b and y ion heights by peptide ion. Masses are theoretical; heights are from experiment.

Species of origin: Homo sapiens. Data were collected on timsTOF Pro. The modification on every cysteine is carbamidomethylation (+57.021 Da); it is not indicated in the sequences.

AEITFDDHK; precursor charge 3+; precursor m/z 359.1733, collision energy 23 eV
284.17	999	y2
314.17	489	b3
381.67	706	y6^2+
399.20	434	y3
415.22	423	b4
438.22	109	y7^2+
514.23	695	y4
661.29	347	y5
762.34	565	y6

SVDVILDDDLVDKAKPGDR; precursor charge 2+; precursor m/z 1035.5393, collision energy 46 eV
401.20	442	b4
444.22	491	y4
572.32	934	y5
771.45	999	y7
972.45	475	b9
1085.54	393	b10
1443.71	508	y13

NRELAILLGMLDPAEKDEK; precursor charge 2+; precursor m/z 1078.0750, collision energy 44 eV
391.18	540	y3
519.28	999	y4
697.40	526	b6
816.41	540	y7
923.57	135	b8
1339.74	959	b12

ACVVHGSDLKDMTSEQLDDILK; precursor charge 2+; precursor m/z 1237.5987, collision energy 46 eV
232.08	999	b2
331.14	353	b3
430.21	455	b4
488.31	411	y4
567.27	147	b5
603.33	646	y5
624.29	382	b6
711.32	382	b7